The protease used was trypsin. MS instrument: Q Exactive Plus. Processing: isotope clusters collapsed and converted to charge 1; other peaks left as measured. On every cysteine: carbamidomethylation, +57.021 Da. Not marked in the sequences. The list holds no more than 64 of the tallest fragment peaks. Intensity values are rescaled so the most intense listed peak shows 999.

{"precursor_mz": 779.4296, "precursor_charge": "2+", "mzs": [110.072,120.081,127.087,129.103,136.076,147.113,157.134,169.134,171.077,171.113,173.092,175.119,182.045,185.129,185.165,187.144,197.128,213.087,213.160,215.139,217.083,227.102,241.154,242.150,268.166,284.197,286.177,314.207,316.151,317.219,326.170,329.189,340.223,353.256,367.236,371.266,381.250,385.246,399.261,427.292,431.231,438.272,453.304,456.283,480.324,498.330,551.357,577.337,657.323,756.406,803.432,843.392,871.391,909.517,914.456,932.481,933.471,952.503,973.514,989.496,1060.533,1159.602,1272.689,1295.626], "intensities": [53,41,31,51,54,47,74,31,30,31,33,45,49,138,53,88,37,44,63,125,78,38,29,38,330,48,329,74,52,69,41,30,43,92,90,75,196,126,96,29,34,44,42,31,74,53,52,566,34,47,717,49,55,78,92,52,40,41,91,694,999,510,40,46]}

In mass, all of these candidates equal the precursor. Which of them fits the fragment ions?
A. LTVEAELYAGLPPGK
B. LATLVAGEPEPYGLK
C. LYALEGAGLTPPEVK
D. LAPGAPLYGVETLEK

Pick B, LATLVAGEPEPYGLK.

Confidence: 0.99
Assignments: [(129.10, "y1-H2O"), (136.08, "Y immonium"), (147.11, "y1"), (157.13, "a2"), (171.11, "internal VA"), (173.09, "internal AT"), (185.13, "b2"), (185.17, "internal LV-CO"), (187.14, "internal TL-CO"), (197.13, "internal TL-H2O"), (213.16, "internal LV"), (215.14, "internal TL"), (227.10, "internal EP"), (268.17, "b3-H2O"), (284.20, "internal LVA"), (286.18, "b3"), (314.21, "internal TLV"), (317.22, "y3"), (371.27, "a4"), (381.25, "b4-H2O"), (385.25, "internal ATLV"), (399.26, "b4"), (431.23, "internal PYGL"), (480.32, "b5-H2O"), (498.33, "b5"), (551.36, "b6-H2O"), (577.34, "y5"), (657.32, "internal PEPYGL"), (803.43, "y7"), (914.46, "y8-H2O"), (932.48, "y8"), (989.50, "y9"), (1060.53, "y10"), (1159.60, "y11"), (1272.69, "y12")]